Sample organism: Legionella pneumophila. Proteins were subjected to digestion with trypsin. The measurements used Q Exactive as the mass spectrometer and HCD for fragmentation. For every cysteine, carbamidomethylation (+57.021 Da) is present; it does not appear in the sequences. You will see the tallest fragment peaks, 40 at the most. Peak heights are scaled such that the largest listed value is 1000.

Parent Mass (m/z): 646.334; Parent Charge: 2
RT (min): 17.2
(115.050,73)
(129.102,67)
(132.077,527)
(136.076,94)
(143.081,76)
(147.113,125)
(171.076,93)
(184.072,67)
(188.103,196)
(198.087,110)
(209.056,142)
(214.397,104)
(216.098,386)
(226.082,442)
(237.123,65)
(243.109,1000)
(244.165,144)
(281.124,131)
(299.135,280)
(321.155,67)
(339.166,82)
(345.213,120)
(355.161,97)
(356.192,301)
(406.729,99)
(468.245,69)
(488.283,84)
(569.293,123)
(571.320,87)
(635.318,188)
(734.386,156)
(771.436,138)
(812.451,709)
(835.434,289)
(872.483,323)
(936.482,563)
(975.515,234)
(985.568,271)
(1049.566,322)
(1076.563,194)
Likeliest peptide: NQLTTVM(+15.99)NQVK
Probability correct: 90%
Modified residues: oxidation on M7
Chemical formula: C53H94N16O19S
Matched intensity: 51%
Bond coverage: 7 of 10
Residues the ladder does not order: N1-Q2, N8-V10
Ions assigned: b2 (243.109), y8 (936.482), b2-NH3 (226.082), y8-CH4SO (872.483), y9 (1049.566), b3 (356.192), y7 (835.434), y9-CH4SO (985.568), y5 (635.318), y6 (734.386), y7-CH4SO (771.436), y1 (147.113), y5-CH4SO (571.320), y4 (488.283), b3-NH3 (339.166), y1-H2O (129.102)